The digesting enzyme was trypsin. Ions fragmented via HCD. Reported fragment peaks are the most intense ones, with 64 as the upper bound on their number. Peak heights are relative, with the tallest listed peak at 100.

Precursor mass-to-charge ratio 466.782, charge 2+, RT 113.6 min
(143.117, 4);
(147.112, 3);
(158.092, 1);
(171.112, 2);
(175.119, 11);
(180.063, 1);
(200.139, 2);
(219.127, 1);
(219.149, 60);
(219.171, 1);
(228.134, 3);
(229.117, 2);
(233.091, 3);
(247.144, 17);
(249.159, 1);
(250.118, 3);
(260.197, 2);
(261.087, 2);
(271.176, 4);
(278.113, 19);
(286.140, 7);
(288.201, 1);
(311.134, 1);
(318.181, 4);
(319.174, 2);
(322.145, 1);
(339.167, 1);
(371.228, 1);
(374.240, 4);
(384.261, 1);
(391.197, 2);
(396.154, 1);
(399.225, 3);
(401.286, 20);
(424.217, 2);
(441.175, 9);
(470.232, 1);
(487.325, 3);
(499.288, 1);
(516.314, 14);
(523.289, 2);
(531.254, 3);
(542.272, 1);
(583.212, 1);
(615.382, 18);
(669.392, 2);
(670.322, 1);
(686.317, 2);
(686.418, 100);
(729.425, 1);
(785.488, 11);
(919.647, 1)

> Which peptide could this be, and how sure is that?
FVAVDLLR, almost certain, 99%

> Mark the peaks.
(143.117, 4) [int. VA-CO];
(147.112, 3) [?];
(158.092, 1) [y1-NH3];
(171.112, 2) [int. VA];
(175.119, 11) [y1];
(180.063, 1) [?];
(200.139, 2) [?];
(219.127, 1) [?];
(219.149, 60) [a2];
(219.171, 1) [?];
(228.134, 3) [?];
(229.117, 2) [int. DL];
(233.091, 3) [?];
(247.144, 17) [b2];
(249.159, 1) [?];
(250.118, 3) [?];
(260.197, 2) [?];
(261.087, 2) [?];
(271.176, 4) [y2-NH3];
(278.113, 19) [?];
(286.140, 7) [int. AVD];
(288.201, 1) [y2];
(311.134, 1) [?];
(318.181, 4) [b3];
(319.174, 2) [?];
(322.145, 1) [?];
(339.167, 1) [?];
(371.228, 1) [?];
(374.240, 4) [?];
(384.261, 1) [y3-NH3];
(391.197, 2) [?];
(396.154, 1) [?];
(399.225, 3) [int. AVDL];
(401.286, 20) [y3];
(424.217, 2) [?];
(441.175, 9) [?];
(470.232, 1) [?];
(487.325, 3) [?];
(499.288, 1) [y4-NH3];
(516.314, 14) [y4];
(523.289, 2) [?];
(531.254, 3) [?];
(542.272, 1) [?];
(583.212, 1) [?];
(615.382, 18) [y5];
(669.392, 2) [y6-NH3];
(670.322, 1) [?];
(686.317, 2) [?];
(686.418, 100) [y6];
(729.425, 1) [?];
(785.488, 11) [y7];
(919.647, 1) [?]
Likely interfering peptide: YNYLINQLNIK (3+), giving 147.112 y1; 260.197 y2; 278.113 b2; 374.240 y3; 441.175 b3; 487.325 y4; 729.425 y6